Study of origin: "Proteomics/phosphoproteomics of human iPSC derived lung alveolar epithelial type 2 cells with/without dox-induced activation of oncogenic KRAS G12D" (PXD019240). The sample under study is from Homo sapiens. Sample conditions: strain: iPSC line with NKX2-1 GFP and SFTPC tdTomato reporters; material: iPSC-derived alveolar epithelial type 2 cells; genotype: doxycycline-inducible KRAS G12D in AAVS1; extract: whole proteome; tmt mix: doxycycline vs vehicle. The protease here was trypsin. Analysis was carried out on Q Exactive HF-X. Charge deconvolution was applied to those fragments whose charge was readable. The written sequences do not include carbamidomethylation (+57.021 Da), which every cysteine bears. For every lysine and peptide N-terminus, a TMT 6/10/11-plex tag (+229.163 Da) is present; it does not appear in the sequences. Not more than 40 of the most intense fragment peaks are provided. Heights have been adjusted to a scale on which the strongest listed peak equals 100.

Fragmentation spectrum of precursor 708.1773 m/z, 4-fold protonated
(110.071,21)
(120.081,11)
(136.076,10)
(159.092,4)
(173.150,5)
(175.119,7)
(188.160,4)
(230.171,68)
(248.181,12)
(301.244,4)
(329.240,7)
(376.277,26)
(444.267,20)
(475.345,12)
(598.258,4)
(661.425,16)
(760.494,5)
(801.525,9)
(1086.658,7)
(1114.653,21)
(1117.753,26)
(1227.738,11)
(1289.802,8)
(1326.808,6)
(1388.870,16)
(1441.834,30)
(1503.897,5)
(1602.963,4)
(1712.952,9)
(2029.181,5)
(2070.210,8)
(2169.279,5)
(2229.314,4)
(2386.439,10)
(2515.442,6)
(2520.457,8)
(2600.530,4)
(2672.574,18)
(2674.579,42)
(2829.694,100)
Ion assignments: y1 +K at 376.277, y2 +V at 475.345, y3 +W at 661.425, y4 +V at 760.494, y5 +K at 1117.753, y7 +GD at 1289.802, y8 +V at 1388.870, y9 +D at 1503.897, y10 +V at 1602.963, y14 at 2029.181, y15 +K at 2386.439, b1 +V at 329.240, b2 +D at 444.267, b3 +K at 801.525, b6 +PSE at 1114.653, b7 +I at 1227.738, b8 +V at 1326.808, b9 +D at 1441.834, b12 +VGD at 1712.952, b13 +K at 2070.210, b14 +V at 2169.279, a1 at 301.244, a6 at 1086.658, prec at 2829.694, imm W at 159.092, whole tag at 230.171
Possible sequences:
#1 VDKPSEIVDVGDKVWVK - 0.99
Modified residues: only the fixed ones; Precursor error: -0.8 ppm; Share of listed intensity explained: 74%; Organism: Homo sapiens; Measured neutral mass: 2828.680 Da